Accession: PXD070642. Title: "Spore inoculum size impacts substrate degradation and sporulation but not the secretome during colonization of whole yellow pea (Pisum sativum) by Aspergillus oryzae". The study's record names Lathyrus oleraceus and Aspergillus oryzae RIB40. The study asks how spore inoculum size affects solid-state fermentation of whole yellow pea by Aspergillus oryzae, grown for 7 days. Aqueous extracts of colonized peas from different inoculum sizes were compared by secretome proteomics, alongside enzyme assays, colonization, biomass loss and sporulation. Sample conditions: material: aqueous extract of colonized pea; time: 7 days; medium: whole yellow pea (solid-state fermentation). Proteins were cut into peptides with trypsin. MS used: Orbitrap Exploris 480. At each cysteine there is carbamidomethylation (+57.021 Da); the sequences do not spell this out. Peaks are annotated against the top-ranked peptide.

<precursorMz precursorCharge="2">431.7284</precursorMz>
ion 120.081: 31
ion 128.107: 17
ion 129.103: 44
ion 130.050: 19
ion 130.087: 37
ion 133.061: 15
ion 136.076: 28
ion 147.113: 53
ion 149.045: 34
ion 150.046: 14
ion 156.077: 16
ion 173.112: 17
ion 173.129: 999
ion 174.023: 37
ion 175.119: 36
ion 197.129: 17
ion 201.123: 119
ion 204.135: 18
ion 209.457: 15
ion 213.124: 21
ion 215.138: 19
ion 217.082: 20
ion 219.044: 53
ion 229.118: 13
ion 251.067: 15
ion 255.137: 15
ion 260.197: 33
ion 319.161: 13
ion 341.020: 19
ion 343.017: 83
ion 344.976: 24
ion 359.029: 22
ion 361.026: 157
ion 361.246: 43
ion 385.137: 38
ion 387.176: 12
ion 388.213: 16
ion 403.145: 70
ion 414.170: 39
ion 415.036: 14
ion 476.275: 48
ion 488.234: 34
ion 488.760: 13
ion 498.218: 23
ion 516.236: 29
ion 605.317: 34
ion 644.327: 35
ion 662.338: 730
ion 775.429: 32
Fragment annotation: y1 +K at 147.113 | y2 +L at 260.197 | y3 +T at 361.246 | y4 +D at 476.275 | y5 +E at 605.317 | y6 +G at 662.338 | y7 +L at 775.429 | y7++ at 388.213 | b2 +SL at 201.123 | y1-H2O at 129.103 | y1-NH3 at 130.087 | y6-H2O at 644.327 | a2 at 173.129 | TL-H2O internal at 197.129 | TL internal at 215.138 | DT internal at 217.082 | GEDT internal at 403.145
Peptide candidates:
1. SLGEDTLK, almost certain, 99%
Modifications: none; Chemical formula: C36H63N9O15; Calculated mass: 861.4444 Da; Precursor error: -2.4 ppm; Share of listed intensity explained: 72%; Cleavages seen: 7 of 7; Protein match: chitinase (AO090020000207, Q2U4T9); Residues: 409-416; Residues the ladder does not order: none